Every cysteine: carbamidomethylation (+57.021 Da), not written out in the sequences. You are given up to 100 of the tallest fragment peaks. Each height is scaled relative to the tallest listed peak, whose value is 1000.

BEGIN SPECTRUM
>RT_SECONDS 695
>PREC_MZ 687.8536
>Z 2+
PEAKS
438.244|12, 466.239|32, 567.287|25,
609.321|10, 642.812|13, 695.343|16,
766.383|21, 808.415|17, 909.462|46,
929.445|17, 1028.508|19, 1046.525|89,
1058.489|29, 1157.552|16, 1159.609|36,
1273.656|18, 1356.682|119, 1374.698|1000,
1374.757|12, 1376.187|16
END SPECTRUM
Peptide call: TNIHTQAYEVAK, 0.99
Modified residues: none
Chemical formula: C60H95N17O20
Precursor mass error: -0.9 ppm
Protein's organism: Akkermansia muciniphila
Measured neutral mass: 1373.693 Da
Termini: one end was not made by the enzyme
Assigned peaks: a4+ 438.24; b4+ 466.24; b5+ 567.29; y5+ 609.32; b6+ 695.34; b7+ 766.38; y7+ 808.42; y8+ 909.46; b8+ 929.45; y9-H2O+ 1028.51; y9+ 1046.53; b9+ 1058.49; b10+ 1157.55; y10+ 1159.61; y11+ 1273.66; precursor+ 1374.70

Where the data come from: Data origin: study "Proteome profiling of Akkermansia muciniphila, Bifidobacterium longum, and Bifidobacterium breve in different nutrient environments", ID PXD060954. The sample was taken from Akkermansia muciniphila ATCC BAA-835. The sample: strain: ATCC BAA-835; treatment: monoculture; medium: BHI base medium; material: cell pellet; time: 24 h. Proteolysis was carried out with trypsin. Mass spectrometer used: timsTOF Pro.